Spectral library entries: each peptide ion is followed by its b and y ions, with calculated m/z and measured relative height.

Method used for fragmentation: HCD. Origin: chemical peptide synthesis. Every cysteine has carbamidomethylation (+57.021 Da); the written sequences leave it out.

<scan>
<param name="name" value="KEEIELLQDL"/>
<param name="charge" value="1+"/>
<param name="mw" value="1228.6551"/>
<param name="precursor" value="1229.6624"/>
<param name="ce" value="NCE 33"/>
<mz>132.1019 258.1448 375.1874 387.1874 488.2715 500.2715 629.3141 742.3981 855.4822 983.5408 1098.5677</mz>
<abundance>3 19 10 26 4 46 66 100 73 23 27</abundance>
<annotation>"y(1)" "b(2)" "y(3)" "b(3)" "y(4)" "b(4)" "b(5)" "b(6)" "b(7)" "b(8)" "b(9)"</annotation>
</scan>

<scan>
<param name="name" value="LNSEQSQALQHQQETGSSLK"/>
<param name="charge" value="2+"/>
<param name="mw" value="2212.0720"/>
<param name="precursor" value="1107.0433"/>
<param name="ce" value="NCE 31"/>
<mz>228.1343 491.2824 592.3301 721.3727 821.4132 977.4898 993.4798 1050.5012 1114.5487 1236.5967 1242.6073 1355.6914 1426.7285 1641.8191</mz>
<abundance>15 29 29 16 22 27 25 21 100 25 48 28 57 27</abundance>
<annotation>"b(2)" "y(5)" "y(6)" "y(7)" "y(15)²⁺" "y(9)" "y(18)²⁺" "y(19)²⁺" "y(10)" "b(11)" "y(11)" "y(12)" "y(13)" "y(15)"</annotation>
</scan>

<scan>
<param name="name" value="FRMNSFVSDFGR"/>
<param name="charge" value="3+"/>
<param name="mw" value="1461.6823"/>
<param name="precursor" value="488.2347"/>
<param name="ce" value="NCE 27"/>
<mz>175.1190 190.1080 232.1404 275.1338 291.1375 304.1768 318.6497 340.6718 379.2088 392.1840 414.2060 435.2173 441.7182 485.2342 494.2358 549.2602 581.2678 636.2922 680.3362 783.3607 827.4046 882.4291 1084.4880</mz>
<abundance>2 1 3 1 3 1 4 2 36 3 1 1 1 1 16 5 100 32 36 47 2 6 1</abundance>
<annotation>"y(1)" "y(3)²⁺" "y(2)" "b(4)²⁺" "y(5)²⁺" "b(2)" "b(5)²⁺" "y(6)²⁺" "y(3)" "b(6)²⁺" "y(7)²⁺" "b(3)" "b(7)²⁺" "b(8)²⁺" "y(4)" "b(4)" "y(5)" "b(5)" "y(6)" "b(6)" "y(7)" "b(7)" "b(9)"</annotation>
</scan>

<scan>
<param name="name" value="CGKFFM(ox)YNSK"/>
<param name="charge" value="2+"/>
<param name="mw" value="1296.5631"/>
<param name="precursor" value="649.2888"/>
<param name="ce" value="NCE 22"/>
<mz>147.1128 234.1448 346.1544 511.2511 540.7628 569.2735 640.2912 658.2865 787.3266 805.3549 952.4233 1064.4329 1151.4648</mz>
<abundance>5 8 10 5 14 6 100 8 5 11 18 5 6</abundance>
<annotation>"y(1)" "y(2)" "b(3)" "y(4)" "y(8)²⁺" "y(9)²⁺" "b(5)" "y(5)" "b(6)" "y(6)" "y(7)" "b(8)" "b(9)"</annotation>
</scan>

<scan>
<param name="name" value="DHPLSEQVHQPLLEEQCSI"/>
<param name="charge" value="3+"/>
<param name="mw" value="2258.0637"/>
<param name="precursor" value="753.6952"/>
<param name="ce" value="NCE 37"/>
<mz>110.0706 132.1019 219.1339 253.0931 350.1459 379.1646 463.2299 522.2489 550.2620 586.2782 634.8046 679.3046 691.3466 747.8886 807.3632 812.4099 876.9312 906.4316 940.9605 1043.4905 1171.5491</mz>
<abundance>11 13 22 100 6 9 5 7 2 27 7 2 24 9 6 10 4 9 2 5 8</abundance>
<annotation>"imm H" "y(1)" "y(2)" "b(2)" "b(3)" "y(3)" "b(4)" "b(9)²⁺" "b(5)" "b(10)²⁺" "b(11)²⁺" "b(6)" "b(12)²⁺" "b(13)²⁺" "b(7)" "b(14)²⁺" "b(15)²⁺" "b(8)" "b(16)²⁺" "b(9)" "b(10)"</annotation>
</scan>

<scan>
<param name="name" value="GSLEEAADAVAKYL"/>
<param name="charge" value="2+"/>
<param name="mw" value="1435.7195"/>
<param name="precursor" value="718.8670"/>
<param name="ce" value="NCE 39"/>
<mz>132.1019 145.0608 258.1448 295.1652 387.1874 423.2602 494.2973 593.3657 658.3043 664.4028 773.3312 779.4298 844.3683 850.4669 921.5040 943.4367 1050.5466 1179.5892 1305.6321</mz>
<abundance>17 16 39 98 11 100 53 10 13 10 5 11 7 9 9 3 6 4 3</abundance>
<annotation>"y(1)" "b(2)" "b(3)" "y(2)" "b(4)" "y(3)" "y(4)" "y(5)" "b(7)" "y(6)" "b(8)" "y(7)" "b(9)" "y(8)" "y(9)" "b(10)" "y(10)" "y(11)" "b(13)"</annotation>
</scan>

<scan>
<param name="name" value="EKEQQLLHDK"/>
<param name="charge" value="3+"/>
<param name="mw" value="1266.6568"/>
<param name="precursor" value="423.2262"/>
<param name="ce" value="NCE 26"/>
<mz>147.1128 200.1030 256.6450 258.1448 262.1397 313.1870 322.1559 377.2163 378.6980 387.1874 399.1987 441.2456 503.7694 505.7669 512.2827 561.2829 569.8144 625.3668 643.3046 753.4254 756.3887 869.4727 881.4839 1010.5266</mz>
<abundance>12 9 12 2 27 6 2 4 1 3 76 4 1 15 100 16 12 34 10 6 4 1 1 1</abundance>
<annotation>"y(1)" "y(3)²⁺" "y(4)²⁺" "b(2)" "y(2)" "y(5)²⁺" "b(5)²⁺" "y(6)²⁺" "b(6)²⁺" "b(3)" "y(3)" "y(7)²⁺" "b(8)²⁺" "y(8)²⁺" "y(4)" "b(9)²⁺" "y(9)²⁺" "y(5)" "b(5)" "y(6)" "b(6)" "b(7)" "y(7)" "y(8)"</annotation>
</scan>

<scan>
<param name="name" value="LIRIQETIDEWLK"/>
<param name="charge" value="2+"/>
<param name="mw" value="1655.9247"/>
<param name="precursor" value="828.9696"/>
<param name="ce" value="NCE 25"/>
<mz>147.1128 260.1969 383.2765 446.2762 575.3188 606.3351 690.3457 699.3748 967.5935 1082.6205 1211.6631 1397.7423 1510.8264</mz>
<abundance>41 47 8 36 86 29 12 45 30 100 66 38 46</abundance>
<annotation>"y(1)" "y(2)" "b(3)" "y(3)" "y(4)" "b(10)²⁺" "y(5)" "b(11)²⁺" "b(8)" "b(9)" "b(10)" "b(11)" "b(12)"</annotation>
</scan>

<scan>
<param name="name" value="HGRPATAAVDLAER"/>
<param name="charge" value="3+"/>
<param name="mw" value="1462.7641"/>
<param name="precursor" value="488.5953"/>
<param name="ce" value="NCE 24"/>
<mz>175.1190 195.0876 260.1429 302.1585 304.1616 310.6668 346.1854 351.1888 351.6927 375.1987 381.7039 387.2112 431.2381 488.2827 488.7516 519.2786 545.2936 580.8122 603.3097 620.3263 635.3491 645.3335 663.8599 691.3634 702.3781 762.4006 773.4152 844.4523 861.4689 976.4959</mz>
<abundance>8 1 1 2 2 4 15 1 4 9 40 1 20 100 87 1 9 4 30 1 2 5 23 5 10 9 6 2 1 1</abundance>
<annotation>"y(1)" "b(2)" "b(5)²⁺" "y(5)²⁺" "y(2)" "b(6)²⁺" "b(7)²⁺" "b(3)" "y(6)²⁺" "y(3)" "b(8)²⁺" "y(7)²⁺" "b(9)²⁺" "y(4)" "b(10)²⁺" "b(5)" "b(11)²⁺" "b(12)²⁺" "y(5)" "b(6)" "y(12)²⁺" "b(13)²⁺" "y(13)²⁺" "b(7)" "y(6)" "b(8)" "y(7)" "y(8)" "b(9)" "b(10)"</annotation>
</scan>

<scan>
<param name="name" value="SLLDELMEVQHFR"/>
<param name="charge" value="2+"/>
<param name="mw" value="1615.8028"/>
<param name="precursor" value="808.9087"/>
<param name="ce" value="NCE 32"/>
<mz>175.1190 201.1234 314.2074 322.1874 429.2344 459.2463 473.7318 530.2739 558.2770 587.3049 594.7952 652.3086 671.3610 686.3733 708.8506 815.4158 946.4564 1059.5404 1188.5830 1303.6100 1416.6940</mz>
<abundance>24 73 10 15 18 22 4 9 11 37 7 10 5 32 17 59 100 54 31 68 24</abundance>
<annotation>"y(1)" "b(2)" "b(3)" "y(2)" "b(4)" "y(3)" "y(7)²⁺" "y(8)²⁺" "b(5)" "y(4)" "y(9)²⁺" "y(10)²⁺" "b(6)" "y(5)" "y(11)²⁺" "y(6)" "y(7)" "y(8)" "y(9)" "y(10)" "y(11)"</annotation>
</scan>

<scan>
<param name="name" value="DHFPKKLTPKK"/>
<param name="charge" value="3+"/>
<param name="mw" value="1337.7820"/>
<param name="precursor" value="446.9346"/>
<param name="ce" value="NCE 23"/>
<mz>147.1128 253.0931 357.7473 377.2057 400.1616 470.3211 473.3082 484.2716 543.8553 586.3923 596.8455 714.4872</mz>
<abundance>59 74 32 55 46 32 24 23 100 32 69 21</abundance>
<annotation>"y(1)" "b(2)" "y(6)²⁺" "b(6)²⁺" "b(3)" "y(8)²⁺" "y(4)" "b(8)²⁺" "y(9)²⁺" "y(5)" "b(10)²⁺" "y(6)"</annotation>
</scan>

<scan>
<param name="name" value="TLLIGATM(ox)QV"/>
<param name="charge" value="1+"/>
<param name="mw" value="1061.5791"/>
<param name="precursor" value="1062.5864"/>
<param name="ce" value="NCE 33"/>
<mz>215.1390 246.1448 328.2231 393.1802 441.3072 494.2279 498.3286 622.2865 735.3705</mz>
<abundance>100 48 100 64 8 30 9 7 6</abundance>
<annotation>"b(2)" "y(2)" "b(3)" "y(3)" "b(4)" "y(4)" "b(5)" "y(6)" "y(7)"</annotation>
</scan>

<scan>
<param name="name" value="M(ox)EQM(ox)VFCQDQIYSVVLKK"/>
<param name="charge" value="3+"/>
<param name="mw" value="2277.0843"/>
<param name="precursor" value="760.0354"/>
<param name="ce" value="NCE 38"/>
<mz>147.1128 275.2078 277.0853 388.2918 405.1439 487.3603 552.1793 586.4286 651.2477 673.4607 798.3161 836.5240 949.6081 1077.6666 1192.6936</mz>
<abundance>45 61 36 62 77 52 83 16 75 55 34 100 39 9 7</abundance>
<annotation>"y(1)" "y(2)" "b(2)" "y(3)" "b(3)" "y(4)" "b(4)" "y(5)" "b(5)" "y(6)" "b(6)" "y(7)" "y(8)" "y(9)" "y(10)"</annotation>
</scan>

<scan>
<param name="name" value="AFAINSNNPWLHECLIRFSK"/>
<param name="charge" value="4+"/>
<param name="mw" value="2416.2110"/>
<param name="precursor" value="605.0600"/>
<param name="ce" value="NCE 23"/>
<mz>147.1128 219.1128 290.1499 403.2340 567.2961 634.3210 651.8530 672.3354 683.3386 710.0301 728.6984 733.7091 850.4405 950.9780 1007.9995</mz>
<abundance>8 48 36 5 5 26 6 72 21 52 8 100 21 15 26</abundance>
<annotation>"y(1)" "b(2)" "b(3)" "b(4)" "y(13)³⁺" "y(15)³⁺" "y(10)²⁺" "y(16)³⁺" "b(12)²⁺" "y(17)³⁺" "b(18)³⁺" "y(18)³⁺" "y(13)²⁺" "y(15)²⁺" "y(16)²⁺"</annotation>
</scan>